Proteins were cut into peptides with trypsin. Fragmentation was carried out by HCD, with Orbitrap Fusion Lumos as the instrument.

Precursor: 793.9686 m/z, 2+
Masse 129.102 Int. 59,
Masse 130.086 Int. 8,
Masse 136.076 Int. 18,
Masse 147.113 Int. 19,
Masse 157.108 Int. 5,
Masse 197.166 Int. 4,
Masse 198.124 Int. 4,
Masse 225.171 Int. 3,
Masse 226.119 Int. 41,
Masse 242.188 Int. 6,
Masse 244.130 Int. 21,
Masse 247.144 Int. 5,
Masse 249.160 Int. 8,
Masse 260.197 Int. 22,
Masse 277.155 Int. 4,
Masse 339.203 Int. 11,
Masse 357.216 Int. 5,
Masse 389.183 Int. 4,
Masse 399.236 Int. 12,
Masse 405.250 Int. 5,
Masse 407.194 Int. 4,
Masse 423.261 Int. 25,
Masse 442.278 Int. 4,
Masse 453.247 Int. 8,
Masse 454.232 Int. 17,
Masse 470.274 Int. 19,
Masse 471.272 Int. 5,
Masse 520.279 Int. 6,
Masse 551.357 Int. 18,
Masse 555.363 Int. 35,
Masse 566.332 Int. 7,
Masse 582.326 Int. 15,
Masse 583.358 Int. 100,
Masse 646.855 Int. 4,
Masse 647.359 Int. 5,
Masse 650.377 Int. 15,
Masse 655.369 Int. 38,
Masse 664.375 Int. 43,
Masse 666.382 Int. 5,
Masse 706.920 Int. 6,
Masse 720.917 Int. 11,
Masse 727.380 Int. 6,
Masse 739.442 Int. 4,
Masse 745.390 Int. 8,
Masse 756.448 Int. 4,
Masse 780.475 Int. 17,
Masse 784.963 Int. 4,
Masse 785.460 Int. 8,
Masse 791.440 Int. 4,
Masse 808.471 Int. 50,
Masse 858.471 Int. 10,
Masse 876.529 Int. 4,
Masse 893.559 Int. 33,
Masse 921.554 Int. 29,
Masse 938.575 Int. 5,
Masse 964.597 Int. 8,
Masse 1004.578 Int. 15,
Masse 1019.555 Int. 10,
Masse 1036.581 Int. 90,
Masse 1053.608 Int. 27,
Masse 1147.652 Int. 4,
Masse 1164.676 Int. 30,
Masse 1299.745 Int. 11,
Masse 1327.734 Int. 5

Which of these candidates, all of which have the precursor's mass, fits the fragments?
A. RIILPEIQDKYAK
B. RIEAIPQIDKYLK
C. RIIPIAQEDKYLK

B, RIEAIPQIDKYLK. The matched b and y ions number 2 for A, 16 for B and 11 for C.

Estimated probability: 99%
Assignments:
m/z 129.102: y_1-H2O
m/z 130.086: y_1-NH3
m/z 136.076: imm Y
m/z 147.113: y_1
m/z 198.124: PQ-CO internal
m/z 226.119: PQ internal
m/z 242.188: y_2-H2O
m/z 244.130: DK internal
m/z 249.160: YL-CO internal
m/z 260.197: y_2
m/z 277.155: YL internal
m/z 339.203: IPQ internal
m/z 357.216: IDK internal
m/z 399.236: b_3
m/z 405.250: y_3-H2O
m/z 407.194: DKY internal
m/z 423.261: y_3
m/z 442.278: a_4
m/z 453.247: b_4-NH3
m/z 454.232: PQID internal
m/z 470.274: b_4
m/z 520.279: IDKY internal
m/z 551.357: y_4
m/z 555.363: a_5
m/z 566.332: b_5-NH3
m/z 582.326: PQIDK internal
m/z 583.358: b_5
m/z 650.377: y_11-H2O^2+
m/z 655.369: b_11-H2O^2+
m/z 664.375: b_11^2+
m/z 666.382: y_5
m/z 720.917: b_12^2+
m/z 745.390: PQIDKY internal
m/z 780.475: a_7
m/z 784.963: parent-H2O^2+
m/z 785.460: parent-NH3^2+
m/z 791.440: b_7-NH3
m/z 808.471: b_7
m/z 893.559: a_8
m/z 921.554: b_8
m/z 1004.578: y_8
m/z 1019.555: b_9-NH3
m/z 1036.581: b_9
m/z 1147.652: b_10-NH3
m/z 1164.676: b_10
m/z 1299.745: y_11-H2O
m/z 1327.734: b_11